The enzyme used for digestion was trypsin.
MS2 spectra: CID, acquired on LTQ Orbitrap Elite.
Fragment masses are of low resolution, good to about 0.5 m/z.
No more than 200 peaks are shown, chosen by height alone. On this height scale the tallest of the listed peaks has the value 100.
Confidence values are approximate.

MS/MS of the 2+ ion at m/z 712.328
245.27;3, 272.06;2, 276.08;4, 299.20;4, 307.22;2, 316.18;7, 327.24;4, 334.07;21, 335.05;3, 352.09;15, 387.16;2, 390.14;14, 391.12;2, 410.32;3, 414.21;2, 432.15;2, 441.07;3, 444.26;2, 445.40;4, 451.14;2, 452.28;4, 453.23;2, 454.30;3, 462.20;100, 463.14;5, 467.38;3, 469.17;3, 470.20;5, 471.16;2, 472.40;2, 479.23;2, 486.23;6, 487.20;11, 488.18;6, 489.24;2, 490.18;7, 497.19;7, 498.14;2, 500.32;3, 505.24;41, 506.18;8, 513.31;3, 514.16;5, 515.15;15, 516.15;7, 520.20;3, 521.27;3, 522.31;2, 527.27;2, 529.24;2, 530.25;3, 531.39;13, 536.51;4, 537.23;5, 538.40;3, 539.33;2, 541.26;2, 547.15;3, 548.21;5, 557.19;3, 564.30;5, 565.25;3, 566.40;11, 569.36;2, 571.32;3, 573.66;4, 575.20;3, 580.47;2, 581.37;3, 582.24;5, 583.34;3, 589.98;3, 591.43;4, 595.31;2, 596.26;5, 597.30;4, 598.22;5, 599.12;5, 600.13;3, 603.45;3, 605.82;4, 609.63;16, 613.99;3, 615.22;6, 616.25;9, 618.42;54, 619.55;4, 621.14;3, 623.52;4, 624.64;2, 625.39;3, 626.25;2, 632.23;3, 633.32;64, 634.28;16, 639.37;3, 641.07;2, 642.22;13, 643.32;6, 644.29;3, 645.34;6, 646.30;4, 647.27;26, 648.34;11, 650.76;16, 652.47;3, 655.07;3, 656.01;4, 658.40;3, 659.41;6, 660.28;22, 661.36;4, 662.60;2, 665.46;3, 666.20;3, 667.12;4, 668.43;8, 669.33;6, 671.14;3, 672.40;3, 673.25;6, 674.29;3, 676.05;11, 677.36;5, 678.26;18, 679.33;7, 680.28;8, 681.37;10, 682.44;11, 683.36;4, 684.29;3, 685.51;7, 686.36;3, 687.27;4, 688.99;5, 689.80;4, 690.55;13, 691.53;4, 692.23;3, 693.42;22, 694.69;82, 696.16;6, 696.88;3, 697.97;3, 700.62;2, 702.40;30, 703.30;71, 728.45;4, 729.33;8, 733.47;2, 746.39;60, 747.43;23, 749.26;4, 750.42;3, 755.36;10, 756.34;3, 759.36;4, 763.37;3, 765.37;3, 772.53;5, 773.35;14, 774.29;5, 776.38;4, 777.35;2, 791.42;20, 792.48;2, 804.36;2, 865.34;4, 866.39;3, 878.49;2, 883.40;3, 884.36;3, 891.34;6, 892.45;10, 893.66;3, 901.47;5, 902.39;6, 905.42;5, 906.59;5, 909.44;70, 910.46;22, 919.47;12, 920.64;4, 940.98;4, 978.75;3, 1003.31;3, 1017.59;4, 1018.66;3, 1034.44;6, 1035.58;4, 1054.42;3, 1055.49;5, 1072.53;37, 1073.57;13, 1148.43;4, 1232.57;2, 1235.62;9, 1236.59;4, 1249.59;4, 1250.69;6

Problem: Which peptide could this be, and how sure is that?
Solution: {"STYYYLQDNTR": "99%"}

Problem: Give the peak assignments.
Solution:
y_2: 276.08
b_3-H2O: 334.07
b_3: 352.09
y_3: 390.14
y_3 iso1: 391.12
a_4 or y_4-H2O: 487.20
b_4-H2O: 497.19
b_4-H2O iso1: 498.14
y_4: 505.24
y_4 iso1: 506.18
b_4: 515.15
b_4 iso1: 516.15
y_5-NH3: 616.25
y_9²⁺: 618.42
y_5: 633.32
y_5 iso1: 634.28
b_5-H2O: 660.28
b_5-H2O iso1: 661.36
b_5: 678.26
b_5 iso1: 679.33
p-H2O²⁺: 703.30
y_6: 746.39
y_6 iso1: 747.43
b_6-H2O: 773.35
b_6-H2O iso1: 774.29
b_6: 791.42
b_6 iso1: 792.48
y_7-NH3: 892.45
b_7-NH3: 902.39
y_7: 909.44
y_7 iso1: 910.46
b_7: 919.47
b_7 iso1: 920.64
b_8: 1034.44
b_8 iso1: 1035.58
y_8: 1072.53
y_8 iso1: 1073.57
y_9: 1235.62
y_9 iso1: 1236.59
b_10: 1249.59

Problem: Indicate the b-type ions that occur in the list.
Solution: b3, b4, b5, b6, b7, b8 and b10.

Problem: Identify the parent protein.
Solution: Neutral metalloproteinase (HNR31_000623, A0A7V9Z4I5), residues 259 to 269.

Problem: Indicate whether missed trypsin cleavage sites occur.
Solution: Missed cleavages: none.

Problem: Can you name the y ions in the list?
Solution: y2, y3, y4, y5, y6, y7, y8 and y9.